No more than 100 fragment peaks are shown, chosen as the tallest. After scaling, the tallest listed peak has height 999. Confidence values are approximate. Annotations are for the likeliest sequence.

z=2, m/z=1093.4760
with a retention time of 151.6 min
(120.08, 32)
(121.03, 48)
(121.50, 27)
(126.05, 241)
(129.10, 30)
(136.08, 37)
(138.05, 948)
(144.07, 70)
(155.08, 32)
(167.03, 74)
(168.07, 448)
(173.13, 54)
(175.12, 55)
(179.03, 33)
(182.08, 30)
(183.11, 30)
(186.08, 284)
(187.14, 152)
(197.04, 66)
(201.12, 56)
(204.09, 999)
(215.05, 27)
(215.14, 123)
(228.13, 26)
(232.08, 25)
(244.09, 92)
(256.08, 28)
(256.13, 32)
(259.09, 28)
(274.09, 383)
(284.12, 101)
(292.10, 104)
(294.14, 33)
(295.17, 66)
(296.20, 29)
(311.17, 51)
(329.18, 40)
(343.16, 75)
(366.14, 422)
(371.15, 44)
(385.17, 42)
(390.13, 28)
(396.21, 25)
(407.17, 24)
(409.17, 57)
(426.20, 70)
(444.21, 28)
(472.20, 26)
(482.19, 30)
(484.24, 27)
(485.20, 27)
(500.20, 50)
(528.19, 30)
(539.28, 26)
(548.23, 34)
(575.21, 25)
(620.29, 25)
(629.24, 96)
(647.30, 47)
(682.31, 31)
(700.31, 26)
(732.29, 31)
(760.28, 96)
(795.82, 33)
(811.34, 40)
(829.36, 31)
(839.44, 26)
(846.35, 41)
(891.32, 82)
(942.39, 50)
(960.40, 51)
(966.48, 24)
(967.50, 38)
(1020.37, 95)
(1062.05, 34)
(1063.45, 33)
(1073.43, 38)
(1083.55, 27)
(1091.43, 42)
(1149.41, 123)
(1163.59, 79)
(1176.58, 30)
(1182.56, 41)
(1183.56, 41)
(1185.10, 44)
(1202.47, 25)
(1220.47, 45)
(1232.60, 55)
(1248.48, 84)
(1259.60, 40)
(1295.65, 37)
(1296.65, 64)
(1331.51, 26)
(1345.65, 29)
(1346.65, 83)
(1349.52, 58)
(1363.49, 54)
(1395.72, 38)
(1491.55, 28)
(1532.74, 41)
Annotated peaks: y1 at 182.08; y2 at 295.17; y3 at 396.21; y8 at 966.48; b2 at 201.12; b5 at 484.24; b7 at 700.31; b8 at 829.36; b9 at 960.40; b10 at 1091.43; b11 at 1220.47; b12 at 1349.52; b2-H2O at 183.11; b7-H2O at 682.31; b8-H2O at 811.34; b9-H2O at 942.39; b10-H2O at 1073.43; b11-H2O at 1202.47; b12-H2O at 1331.51; a2 at 173.13; immonium Y at 136.08
Possible identities:
* SLPGESEEMMEEVDQVTLY 0.90
Chemical formula: C92H144N20O37S2 | Theoretical neutral mass: 2184.9443 Da | Mass error: -3.1 ppm | Protein's organism: Homo sapiens | Observed mass: 2184.937 Da | Residues the ladder does not order: S1-L2, P3-E5, S6-E7, V13-V16

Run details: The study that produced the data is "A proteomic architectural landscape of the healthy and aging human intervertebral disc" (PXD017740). Sample species: Homo sapiens. Sample details: material: intervertebral disc; extract: 4M guanidine hydrochloride extract, tryptic peptides; fraction: high pH reversed-phase fraction 2. Protein cleavage by trypsin. Fragmentation was carried out by HCD, with Orbitrap Fusion Lumos as the instrument.